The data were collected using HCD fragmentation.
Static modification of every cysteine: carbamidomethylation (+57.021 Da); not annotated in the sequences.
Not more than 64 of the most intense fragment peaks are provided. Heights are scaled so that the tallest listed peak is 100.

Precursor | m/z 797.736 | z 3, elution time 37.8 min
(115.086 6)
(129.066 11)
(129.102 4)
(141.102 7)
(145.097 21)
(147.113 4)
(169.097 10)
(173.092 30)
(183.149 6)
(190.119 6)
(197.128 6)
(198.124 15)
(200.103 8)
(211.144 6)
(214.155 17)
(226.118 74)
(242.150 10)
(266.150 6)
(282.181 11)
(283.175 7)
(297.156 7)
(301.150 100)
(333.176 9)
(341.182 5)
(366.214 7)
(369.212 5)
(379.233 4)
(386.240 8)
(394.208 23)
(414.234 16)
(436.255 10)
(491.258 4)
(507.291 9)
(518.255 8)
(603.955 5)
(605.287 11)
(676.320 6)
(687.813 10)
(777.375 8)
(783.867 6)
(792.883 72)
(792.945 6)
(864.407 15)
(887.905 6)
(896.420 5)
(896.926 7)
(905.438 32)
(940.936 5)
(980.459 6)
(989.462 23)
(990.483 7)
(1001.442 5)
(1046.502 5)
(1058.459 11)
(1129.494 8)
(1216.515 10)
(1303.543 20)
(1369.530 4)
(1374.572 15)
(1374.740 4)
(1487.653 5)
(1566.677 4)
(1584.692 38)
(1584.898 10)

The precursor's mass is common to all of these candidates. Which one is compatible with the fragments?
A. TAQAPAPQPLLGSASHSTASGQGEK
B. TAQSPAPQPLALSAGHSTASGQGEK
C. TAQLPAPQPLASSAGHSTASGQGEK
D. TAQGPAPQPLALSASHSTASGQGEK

Answer C: TAQLPAPQPLASSAGHSTASGQGEK.

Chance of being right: 0.99
Peak annotations:
* 129.066 = int AG
* 129.102 = y1-H2O
* 141.102 = int PA-CO
* 145.097 = a2
* 147.113 = y1
* 169.097 = int PA
* 173.092 = b2
* 183.149 = int LP-CO
* 198.124 = int PQ-CO
* 200.103 = int AQ
* 211.144 = int LP
* 214.155 = int QL-CO
* 226.118 = int PQ
* 242.150 = int QL
* 266.150 = int PAP
* 282.181 = int LPA
* 297.156 = int APQ
* 301.150 = b3
* 333.176 = y3
* 369.212 = int PLAS
* 379.233 = int LPAP
* 386.240 = a4
* 394.208 = int PAPQ
* 414.234 = b4
* 436.255 = int PQPL
* 491.258 = int PAPQP
* 507.291 = int PQPLA
* 518.255 = y5
* 605.287 = y6
* 676.320 = y7
* 687.813 = y15²⁺
* 777.375 = y8
* 792.883 = y17²⁺
* 864.407 = y9
* 896.926 = y19-NH3²⁺
* 905.438 = y19²⁺